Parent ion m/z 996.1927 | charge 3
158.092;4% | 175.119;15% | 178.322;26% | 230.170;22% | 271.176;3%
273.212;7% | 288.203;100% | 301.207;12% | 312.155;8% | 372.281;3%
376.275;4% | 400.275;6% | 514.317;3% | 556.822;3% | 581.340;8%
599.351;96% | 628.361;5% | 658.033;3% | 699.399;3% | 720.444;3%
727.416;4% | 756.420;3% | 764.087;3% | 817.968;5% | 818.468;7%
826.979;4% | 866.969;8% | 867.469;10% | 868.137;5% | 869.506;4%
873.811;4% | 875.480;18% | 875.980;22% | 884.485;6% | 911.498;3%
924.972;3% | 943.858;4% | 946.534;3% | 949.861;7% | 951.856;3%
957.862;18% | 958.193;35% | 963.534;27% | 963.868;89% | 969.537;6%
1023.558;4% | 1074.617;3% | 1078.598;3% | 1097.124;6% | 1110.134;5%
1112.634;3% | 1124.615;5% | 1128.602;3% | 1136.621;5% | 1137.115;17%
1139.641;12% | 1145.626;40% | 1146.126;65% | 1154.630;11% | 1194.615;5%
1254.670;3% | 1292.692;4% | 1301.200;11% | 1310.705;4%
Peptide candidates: {"(+229.16)-AVNNAGISRPSRIS(+79.97)DAVAALDPVDLR": 0.55, "(+229.16)-AVNNAGISRPS(+79.97)RISDAVAALDPVDLR": 0.40}
Peak identities under the best match: y2 288.203 | y5 599.351 | p-H3PO4+++ iso1 963.868 | b21-H3PO4++ iso1 1146.126 | b21-H3PO4++ 1145.626 | p-H3PO4+++ 963.534 | b15-H3PO4++ iso1 875.980 | whole tag 230.170 | b15-H3PO4++ 875.480 | y1 175.119 | b1 301.207 | y11 1139.641 | b24-H3PO4++ 1301.200 | internal DPV 312.155 | y5-H2O 581.340 | a1 273.212 | b14-H3PO4++ iso1 818.468 | y9 969.537 | b2 400.275 | b21++ 1194.615 | b14-H3PO4++ 817.968 | b4 628.361 | b7 869.506 | y1-NH3 158.092 | y2-NH3 271.176 | b9 1112.634 | y12 1254.670 | b9++ 556.822 | b6 756.420 | a2 372.281 | b5 699.399 | b3 514.317

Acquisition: This one is from Mus musculus. Sample details: strain: C57BL/6J; material: quadriceps muscle; extract: TiO2 phosphopeptide enrichment (acetyl-lysine flow-through); sex: female; mixed groups: young, aged, aged + Corylin, pooled reference. Protease: trypsin. Source instrument: Orbitrap Fusion Lumos.